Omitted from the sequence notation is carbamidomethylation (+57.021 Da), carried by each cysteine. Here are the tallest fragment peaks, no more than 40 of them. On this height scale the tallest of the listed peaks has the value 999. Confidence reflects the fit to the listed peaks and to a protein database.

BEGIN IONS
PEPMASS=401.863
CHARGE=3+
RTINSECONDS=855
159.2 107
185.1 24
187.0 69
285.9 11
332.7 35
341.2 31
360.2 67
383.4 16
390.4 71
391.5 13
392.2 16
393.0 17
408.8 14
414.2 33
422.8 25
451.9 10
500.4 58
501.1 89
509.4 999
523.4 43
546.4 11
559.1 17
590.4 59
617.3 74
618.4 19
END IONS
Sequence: SVDHNQYVNK (prob. 0.99)
PTMs: none | Molecular formula: C51H78N16O18 | Monoisotopic mass: 1202.5680 Da | Share of listed intensity explained: 77% | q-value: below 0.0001 | Observed mass: 1202.567 Da
Ions assigned:
509.4 y8^2
159.2 a2
501.1 y8-NH3^2
187.0 b2
360.2 y3
500.4 y8-H2O^2
523.4 y4
341.2 b6^2
422.8 b7^2

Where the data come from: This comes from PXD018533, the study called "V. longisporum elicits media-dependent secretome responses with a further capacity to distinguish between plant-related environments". Sample source (organism): Verticillium longisporum. The sample: strain: Vl43; material: culture supernatant (exoproteome); medium: simulated xylem medium; time: 4 days in test medium after 4 days pre-culture. The proteins were cleaved with trypsin. The peptide ions were fragmented by CID; the mass spectrometer was LTQ Orbitrap Velos. Expect fragment mass errors of up to 0.5 m/z.